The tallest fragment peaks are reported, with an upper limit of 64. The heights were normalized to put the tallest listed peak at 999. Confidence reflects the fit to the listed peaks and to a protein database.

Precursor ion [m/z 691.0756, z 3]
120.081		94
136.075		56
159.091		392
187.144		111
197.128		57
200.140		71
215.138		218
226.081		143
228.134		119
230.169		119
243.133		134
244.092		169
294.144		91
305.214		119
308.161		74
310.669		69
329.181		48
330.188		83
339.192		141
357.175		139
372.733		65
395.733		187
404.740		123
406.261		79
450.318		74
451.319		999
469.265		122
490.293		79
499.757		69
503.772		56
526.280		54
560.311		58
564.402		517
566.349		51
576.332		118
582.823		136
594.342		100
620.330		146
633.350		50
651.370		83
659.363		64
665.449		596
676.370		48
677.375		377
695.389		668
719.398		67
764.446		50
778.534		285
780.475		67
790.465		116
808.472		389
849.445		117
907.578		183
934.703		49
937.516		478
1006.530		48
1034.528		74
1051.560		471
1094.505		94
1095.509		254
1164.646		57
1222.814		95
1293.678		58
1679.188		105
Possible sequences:
#1 (+304.21)-TSTTIENIEITIK(+304.21) [0.99]
Modified residues: a TMTpro tag on the N-terminus and a TMTpro tag on K13 | Molecular formula: C79[13C]14H161N17[15N]4O30 | Share of listed intensity explained: 67% | Source protein: Gamma-adducin (ADD3, Q9UEY8) | Neutral mass: 2070.205 Da | Specificity: one end was not made by the enzyme | Residues whose order the peaks leave open: S2-T3
Fragment ions: 187.144 TI-CO internal | 197.128 TI-H2O internal | 200.140 NI-CO internal | 215.138 TI internal | 226.081 EN-H2O internal | 228.134 NI internal | 243.133 IE internal | 244.092 EN internal | 305.214 intact tag | 357.175 IEN internal | 406.261 b1+ | 451.319 y1+ | 564.402 y2+ | 566.349 a3+ | 576.332 b3-H2O+ | 594.342 b3+ | 665.449 y3+ | 677.375 b4-H2O+ | 695.389 b4+ | 778.534 y4+ | 780.475 a5+ | 790.465 b5-H2O+ | 808.472 b5+ | 907.578 y5+ | 937.516 b6+ | 1034.528 b7-NH3+ | 1051.560 b7+ | 1164.646 b8+ | 1293.678 b9+

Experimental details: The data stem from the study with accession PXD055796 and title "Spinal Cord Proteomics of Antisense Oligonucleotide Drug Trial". Species sampled: Homo sapiens. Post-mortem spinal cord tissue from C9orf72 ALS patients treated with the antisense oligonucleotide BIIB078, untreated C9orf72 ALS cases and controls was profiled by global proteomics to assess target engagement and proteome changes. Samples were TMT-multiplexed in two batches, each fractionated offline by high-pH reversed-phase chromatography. Proteins were digested with trypsin. Fragment spectra were generated by HCD and measured on Orbitrap Astral.